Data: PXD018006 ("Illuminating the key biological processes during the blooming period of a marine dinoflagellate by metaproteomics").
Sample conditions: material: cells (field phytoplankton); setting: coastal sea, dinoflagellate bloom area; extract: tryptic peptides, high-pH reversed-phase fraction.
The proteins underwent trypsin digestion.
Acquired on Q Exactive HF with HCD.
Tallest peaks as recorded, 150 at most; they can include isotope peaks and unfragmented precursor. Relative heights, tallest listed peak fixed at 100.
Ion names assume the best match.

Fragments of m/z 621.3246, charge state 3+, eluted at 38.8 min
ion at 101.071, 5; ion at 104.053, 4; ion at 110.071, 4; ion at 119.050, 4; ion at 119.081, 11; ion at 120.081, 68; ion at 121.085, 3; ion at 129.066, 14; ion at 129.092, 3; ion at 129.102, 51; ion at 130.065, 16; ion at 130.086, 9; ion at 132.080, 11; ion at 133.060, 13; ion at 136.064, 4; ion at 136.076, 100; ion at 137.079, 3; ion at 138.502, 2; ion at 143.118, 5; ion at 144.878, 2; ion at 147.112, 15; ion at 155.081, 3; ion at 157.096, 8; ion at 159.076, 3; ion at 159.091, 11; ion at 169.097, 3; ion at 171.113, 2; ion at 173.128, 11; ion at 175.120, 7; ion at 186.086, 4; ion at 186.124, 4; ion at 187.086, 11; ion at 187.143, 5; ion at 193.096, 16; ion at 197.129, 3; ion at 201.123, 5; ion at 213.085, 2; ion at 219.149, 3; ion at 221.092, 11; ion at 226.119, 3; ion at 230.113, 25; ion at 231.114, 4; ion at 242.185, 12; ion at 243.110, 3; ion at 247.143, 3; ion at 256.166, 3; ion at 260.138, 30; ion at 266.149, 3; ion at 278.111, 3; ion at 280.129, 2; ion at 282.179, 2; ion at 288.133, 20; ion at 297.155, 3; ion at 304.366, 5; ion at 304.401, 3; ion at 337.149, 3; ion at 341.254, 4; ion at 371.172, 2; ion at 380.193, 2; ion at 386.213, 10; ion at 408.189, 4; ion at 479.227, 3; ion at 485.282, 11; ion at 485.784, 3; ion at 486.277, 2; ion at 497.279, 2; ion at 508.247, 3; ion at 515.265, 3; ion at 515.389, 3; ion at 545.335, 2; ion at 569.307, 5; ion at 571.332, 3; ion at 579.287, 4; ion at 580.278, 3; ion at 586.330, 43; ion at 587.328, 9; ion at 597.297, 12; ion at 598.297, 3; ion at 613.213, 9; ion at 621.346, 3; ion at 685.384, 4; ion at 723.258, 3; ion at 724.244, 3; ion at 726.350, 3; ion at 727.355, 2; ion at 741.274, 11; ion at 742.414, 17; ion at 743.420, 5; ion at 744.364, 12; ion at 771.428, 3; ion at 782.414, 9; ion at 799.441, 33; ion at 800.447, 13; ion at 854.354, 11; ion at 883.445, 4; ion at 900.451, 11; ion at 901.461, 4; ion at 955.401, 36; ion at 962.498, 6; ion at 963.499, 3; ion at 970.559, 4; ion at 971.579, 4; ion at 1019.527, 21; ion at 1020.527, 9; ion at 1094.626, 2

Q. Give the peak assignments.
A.
  133.060 y(1) +N
  386.213 y(3) +RP
  485.282 y(4) +V
  586.330 y(5) +T
  742.414 y(7) +GV
  799.441 y(8) +G
  962.498 y(9) +Y
  1019.527 y(10) +G
  230.113 b(2) +TQ
  597.297 b(7)
  744.364 b(8) +F
  900.451 b(10) +VG
  569.307 y(5)-NH3
  782.414 y(8)-NH3
  213.085 b(2)-NH3
  508.247 b(6)-H2O
  579.287 b(7)-H2O
  580.278 b(7)-NH3
  726.350 b(8)-H2O
  129.102 VG-CO internal
  155.081 GP internal
  157.096 VG internal
  169.097 PA internal
  173.128 VT-CO internal
  186.086 QG internal
  193.096 GY-CO internal
  201.123 VT internal
  219.149 FV-CO internal
  221.092 GY internal
  226.119 GPA internal
  247.143 FV internal
  278.111 GYG internal
  297.155 GPAA internal
  101.071 immonium Q
  120.081 immonium F
  136.076 immonium Y
  121.085 immonium F+i
  137.079 immonium Y+i
  231.114 b(2)+i
  587.328 y(5)+i
  598.297 b(7)+i
  727.355 b(8)-H2O+i
  743.420 y(7)+i
  800.447 y(8)+i
  901.461 b(10)+i
  963.499 y(9)+i
  1020.527 y(10)+i

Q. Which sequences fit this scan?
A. TQGPAAAFVGYGGVTVRPN
Match probability: 0.99

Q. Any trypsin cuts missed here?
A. No missed sites.

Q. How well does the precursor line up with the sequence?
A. Calculated m/z 621.3234 implies an error of +2.0 ppm.